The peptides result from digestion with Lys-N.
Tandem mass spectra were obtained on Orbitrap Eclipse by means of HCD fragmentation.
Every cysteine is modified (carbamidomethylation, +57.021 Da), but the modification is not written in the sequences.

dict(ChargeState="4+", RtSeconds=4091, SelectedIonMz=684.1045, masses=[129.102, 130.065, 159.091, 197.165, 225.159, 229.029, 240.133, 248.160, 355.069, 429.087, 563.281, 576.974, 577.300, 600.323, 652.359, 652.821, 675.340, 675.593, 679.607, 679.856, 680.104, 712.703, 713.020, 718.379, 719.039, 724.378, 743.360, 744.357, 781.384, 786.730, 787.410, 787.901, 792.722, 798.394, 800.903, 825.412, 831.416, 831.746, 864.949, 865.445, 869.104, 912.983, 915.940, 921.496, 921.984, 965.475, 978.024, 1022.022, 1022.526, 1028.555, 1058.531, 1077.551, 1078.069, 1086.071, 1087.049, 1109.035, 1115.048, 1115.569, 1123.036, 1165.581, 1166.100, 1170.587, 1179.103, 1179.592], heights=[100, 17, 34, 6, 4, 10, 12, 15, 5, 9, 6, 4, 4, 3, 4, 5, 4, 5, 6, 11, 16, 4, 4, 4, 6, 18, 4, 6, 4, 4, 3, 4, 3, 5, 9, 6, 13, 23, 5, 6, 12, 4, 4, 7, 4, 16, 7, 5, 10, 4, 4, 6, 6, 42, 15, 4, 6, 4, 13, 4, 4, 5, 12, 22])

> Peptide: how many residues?
Length: 23 residues.

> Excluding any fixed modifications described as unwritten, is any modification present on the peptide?
No, there is none to report.

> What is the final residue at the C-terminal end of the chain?
T, threonine.

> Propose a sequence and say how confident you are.
* KIVQEDRAVESRTTDLLTDWEKT: 99%

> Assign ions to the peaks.
159.091 [immonium W]; 225.159 [b2-NH3]; 248.160 [y2]; 563.281 [y4]; 576.974 [b15^3+]; 652.359 [b17^3+]; 652.821 [y11-H2O^2+]; 679.607 [parent-H2O^4+]; 679.856 [parent-NH3^4+]; 680.104 [parent-NH3^4+ isotope]; 712.703 [y18^3+]; 724.378 [b19^3+]; 798.394 [y20^3+]; 831.416 [y21^3+]; 831.746 [y21^3+ isotope]; 864.949 [b15^2+]; 865.445 [b15^2+ isotope]; 869.104 [y22^3+]; 912.983 [b16-NH3^2+]; 921.496 [b16^2+]; 978.024 [b17^2+]; 1028.555 [b18^2+]; 1077.551 [b19-NH3^2+]; 1086.071 [b19^2+]; 1170.587 [b20-NH3^2+]; 1179.103 [b20^2+]

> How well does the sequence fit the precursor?
With a calculated m/z of 684.1068, the error comes to -3.4 ppm.

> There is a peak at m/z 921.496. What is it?
The ion b16^2+ accounts for m/z 921.496: the first 16 residues (KIVQEDRAVESRTTDL), charge 2+.

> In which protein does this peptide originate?
Cytoplasmic dynein 1 heavy chain 1 (DYNC1H1, Q14204), residues 1242 to 1264.